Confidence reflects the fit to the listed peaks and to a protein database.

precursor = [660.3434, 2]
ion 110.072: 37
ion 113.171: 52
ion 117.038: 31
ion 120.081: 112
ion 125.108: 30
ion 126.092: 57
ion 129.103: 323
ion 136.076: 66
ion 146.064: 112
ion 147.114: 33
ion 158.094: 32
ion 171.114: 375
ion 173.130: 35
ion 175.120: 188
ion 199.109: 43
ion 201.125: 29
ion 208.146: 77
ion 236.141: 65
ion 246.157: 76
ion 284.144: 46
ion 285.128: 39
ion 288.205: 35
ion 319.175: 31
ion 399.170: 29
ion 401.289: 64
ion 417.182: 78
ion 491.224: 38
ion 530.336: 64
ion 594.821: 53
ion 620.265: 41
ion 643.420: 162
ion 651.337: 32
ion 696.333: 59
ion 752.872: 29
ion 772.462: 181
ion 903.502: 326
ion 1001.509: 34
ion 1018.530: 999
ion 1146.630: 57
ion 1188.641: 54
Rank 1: [Delta:H(2)C(2)]-M[Oxidation]KDMELELLR (probable, 90%)
PTMs: an acetaldehyde adduct on the N-terminus and oxidation on M1
Calculated mass: 1318.6625 Da
Bond coverage: 9 of 9
Source protein: Laminin subunit beta-3 (LAMB3, Q13751)
Protein positions: 1126-1135
Taxon: Homo sapiens
Measured neutral mass: 1318.672 Da
Residues the ladder does not order: none
Identified fragments: a1 = 146.06, y1-17 = 158.09, y1 = 175.12, b2-18 = 284.14, b2-17 = 285.13, y2 = 288.21, b3-18 = 399.17, y3 = 401.29, b3 = 417.18, y4 = 530.34, y5 = 643.42, precursor-18^2 = 651.34, y6 = 772.46, y7 = 903.50, y8-17 = 1001.51, y8 = 1018.53, y9 = 1146.63

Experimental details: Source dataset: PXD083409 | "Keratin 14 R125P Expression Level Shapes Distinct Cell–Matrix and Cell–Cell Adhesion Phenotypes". The sample under study is from Homo sapiens. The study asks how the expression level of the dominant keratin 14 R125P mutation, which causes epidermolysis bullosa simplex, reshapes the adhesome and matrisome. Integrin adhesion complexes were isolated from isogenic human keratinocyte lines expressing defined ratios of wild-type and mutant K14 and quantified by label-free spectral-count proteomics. The sample: material: integrin adhesion complexes from keratinocytes; time: 72 h culture; extract: DTBP-crosslinked integrin adhesion complex isolation, in-gel trypsin digestion. Cleaved with trypsin. MS instrument: Q Exactive HF.